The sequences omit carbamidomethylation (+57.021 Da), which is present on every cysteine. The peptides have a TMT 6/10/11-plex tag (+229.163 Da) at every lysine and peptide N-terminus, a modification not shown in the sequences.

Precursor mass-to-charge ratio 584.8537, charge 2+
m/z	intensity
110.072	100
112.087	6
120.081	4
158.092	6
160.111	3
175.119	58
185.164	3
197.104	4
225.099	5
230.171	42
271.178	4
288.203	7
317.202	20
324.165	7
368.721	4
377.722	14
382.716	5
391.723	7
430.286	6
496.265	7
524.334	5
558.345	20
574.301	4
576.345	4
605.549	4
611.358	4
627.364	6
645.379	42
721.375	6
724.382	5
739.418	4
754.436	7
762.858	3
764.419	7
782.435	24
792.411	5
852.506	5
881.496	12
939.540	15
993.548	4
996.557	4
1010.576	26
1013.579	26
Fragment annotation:
m/z 175.12: y1 +R
m/z 288.20: y2 +I
m/z 524.33: y4 +HV
m/z 611.36: y5 +S
m/z 739.42: y6 +Q
m/z 852.51: y7 +I
m/z 317.20: b1 +S
m/z 430.29: b2 +I
m/z 558.35: b3 +Q
m/z 645.38: b4 +S
m/z 782.44: b5 +H
m/z 391.72: b5++
m/z 881.50: b6 +V
m/z 158.09: y1-NH3
m/z 271.18: y2-NH3
m/z 627.36: b4-H2O
m/z 764.42: b5-H2O
m/z 382.72: b5-H2O++
m/z 754.44: a5
m/z 576.35: precursor-NH3++
m/z 197.10: int. SH-CO
m/z 225.10: int. SH
m/z 324.17: int. SHV
m/z 110.07: H immonium
m/z 112.09: R-NH3 immonium
m/z 230.17: tag ion
Sequence: SIQSHVIR (confidence 99%)
Molecular formula: C48[13C]4H90N15[15N]O14
Theoretical neutral mass: 1167.6927 Da
Precursor error: +0.1 ppm
From protein: Pyridoxal kinase (PDXK, O00764)
Location: 9-16
Protein's organism: Homo sapiens
Cleavage: one end was not made by the enzyme
Order not shown by the fragments: none

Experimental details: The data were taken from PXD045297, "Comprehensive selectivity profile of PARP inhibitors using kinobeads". Source organism: Homo sapiens. Sample conditions: material: lysate mix of HEK293, K-562, HepG2 cells and placenta; method: kinobeads pull-down, TMT labelled. Proteins were digested with trypsin.